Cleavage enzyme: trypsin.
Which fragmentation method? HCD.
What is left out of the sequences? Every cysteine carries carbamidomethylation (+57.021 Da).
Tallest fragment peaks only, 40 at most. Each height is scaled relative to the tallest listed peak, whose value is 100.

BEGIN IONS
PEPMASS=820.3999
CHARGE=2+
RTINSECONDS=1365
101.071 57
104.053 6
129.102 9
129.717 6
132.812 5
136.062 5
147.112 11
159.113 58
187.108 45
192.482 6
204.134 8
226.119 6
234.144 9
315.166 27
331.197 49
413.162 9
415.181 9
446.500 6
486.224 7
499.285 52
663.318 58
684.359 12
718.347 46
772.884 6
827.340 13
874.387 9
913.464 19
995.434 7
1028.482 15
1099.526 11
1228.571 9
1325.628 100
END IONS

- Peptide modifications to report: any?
  None.

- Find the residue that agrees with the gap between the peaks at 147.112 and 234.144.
  Observed 87.032, residue mass 87.032, matched to serine (S).

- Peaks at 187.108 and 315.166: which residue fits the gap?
  A gap of 128.058 fits glutamine (Q), residue mass 128.059.

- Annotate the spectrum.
  imm(Q) 101.071, y(1)-18 129.102, y(1) 147.112, a(2) 159.113, b(2) 187.108, internal QP 226.119, y(2) 234.144, b(3) 315.166, y(3) 331.197, internal PEAD 413.162, y(5) 499.285, y(13)^2 663.318, y(7) 684.359, y(14)-18^2 718.347, y(9) 913.464, b(10)-18 995.434, y(10) 1028.482, y(11) 1099.526, y(12) 1228.571, y(13) 1325.628

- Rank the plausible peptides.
  SVQPEADTQGQPAPSK - 0.99

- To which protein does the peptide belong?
  Protein bassoon (BSN, Q9UPA5), residues 366 to 381.

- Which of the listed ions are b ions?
  b2 and b3.

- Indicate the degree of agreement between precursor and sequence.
  The error is +0.2 ppm relative to the theoretical m/z of 820.3997.

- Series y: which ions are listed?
  y1, y2, y3, y5, y7, y9, y10, y11, y12 and y13.